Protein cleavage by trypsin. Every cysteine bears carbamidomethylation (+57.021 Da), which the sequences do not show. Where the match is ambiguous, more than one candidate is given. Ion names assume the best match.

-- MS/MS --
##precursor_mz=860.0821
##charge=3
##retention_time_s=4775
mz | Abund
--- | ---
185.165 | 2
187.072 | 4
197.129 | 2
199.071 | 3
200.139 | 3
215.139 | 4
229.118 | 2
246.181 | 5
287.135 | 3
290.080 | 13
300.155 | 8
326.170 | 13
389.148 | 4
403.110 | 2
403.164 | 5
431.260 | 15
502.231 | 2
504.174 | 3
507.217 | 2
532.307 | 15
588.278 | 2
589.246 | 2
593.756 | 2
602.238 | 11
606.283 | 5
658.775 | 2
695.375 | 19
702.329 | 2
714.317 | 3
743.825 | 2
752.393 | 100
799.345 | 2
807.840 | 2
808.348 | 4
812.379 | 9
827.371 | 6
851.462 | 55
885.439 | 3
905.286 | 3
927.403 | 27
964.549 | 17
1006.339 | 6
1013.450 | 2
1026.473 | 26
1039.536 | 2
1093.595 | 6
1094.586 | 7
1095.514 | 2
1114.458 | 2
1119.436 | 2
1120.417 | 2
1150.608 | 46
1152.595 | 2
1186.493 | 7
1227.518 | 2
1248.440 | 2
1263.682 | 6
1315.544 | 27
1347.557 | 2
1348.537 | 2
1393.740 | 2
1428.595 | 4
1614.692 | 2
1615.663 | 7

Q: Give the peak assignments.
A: 187.07 is internal GE, 200.14 is b2+, 229.12 is internal LD, 246.18 is y2+, 287.14 is internal TGQ, 290.08 is internal CE, 300.16 is internal EIG, 326.17 is internal DPL, 389.15 is internal VCE, 403.11 is internal GDN[+0.9840]D, 403.16 is internal CEI, 431.26 is y4+, 502.23 is internal VCEI, 504.17 is internal DVCE, 532.31 is y5+, 593.76 is b11++, 602.24 is b6+, 695.38 is y6+, 714.32 is internal PLDVCE, 752.39 is y7+, 799.35 is b15-NH3++, 812.38 is b8+, 851.46 is y8+, 927.40 is b9+, 964.55 is y9+, 1026.47 is b10+, 1093.60 is y10+, 1095.51 is y20-NH3++, 1150.61 is y11+, 1186.49 is b11+, 1263.68 is y12+, 1315.54 is b12+, 1614.69 is b15+

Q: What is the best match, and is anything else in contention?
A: AKGDN[+0.9840]DPLDVCEIGELVGYTGQVK (good)

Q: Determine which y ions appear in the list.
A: y2, y4, y5, y6, y7, y8, y9, y10, y11 and y12.

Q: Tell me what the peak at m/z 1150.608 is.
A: The identity of the m/z 1150.608 peak is y11+: the last 11 residues (GELVGYTGQVK), charge 1+.